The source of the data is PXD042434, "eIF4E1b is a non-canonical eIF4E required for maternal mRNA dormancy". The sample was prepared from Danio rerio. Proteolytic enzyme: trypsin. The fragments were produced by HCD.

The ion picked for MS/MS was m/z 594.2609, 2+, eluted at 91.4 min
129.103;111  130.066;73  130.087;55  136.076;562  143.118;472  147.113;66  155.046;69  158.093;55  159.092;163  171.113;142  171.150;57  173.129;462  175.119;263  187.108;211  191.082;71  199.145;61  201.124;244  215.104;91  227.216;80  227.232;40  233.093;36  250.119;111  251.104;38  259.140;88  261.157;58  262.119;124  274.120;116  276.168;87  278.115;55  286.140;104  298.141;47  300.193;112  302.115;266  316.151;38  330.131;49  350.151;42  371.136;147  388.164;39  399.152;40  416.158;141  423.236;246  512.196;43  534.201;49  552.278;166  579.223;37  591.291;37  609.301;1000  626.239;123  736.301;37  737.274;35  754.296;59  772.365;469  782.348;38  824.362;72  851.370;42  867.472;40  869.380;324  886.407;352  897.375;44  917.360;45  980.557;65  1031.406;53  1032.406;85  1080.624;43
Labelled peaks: 175.119 = y1 +R, 276.168 = y2 +T, 423.236 = y3 +F, 552.278 = y4 +E, 609.301 = y5 +G, 772.365 = y6 +Y, 886.407 = y7 +N, 155.046 = b2 +GN[-17.0265], 302.115 = b3 +F, 416.158 = b4 +N, 579.223 = b5 +Y, 158.093 = y1-NH3, 259.140 = y2-NH3, 591.291 = y5-H2O, 869.380 = y7-NH3, 274.120 = a3, 388.164 = a4, 250.119 = internal NY-CO, 262.119 = internal FN, 278.115 = internal NY, 136.076 = Y immonium
Leading candidate: GN[-17.0265]FNYGEFTR
Est. probability: 0.70
Alternatives: other, probability 0.30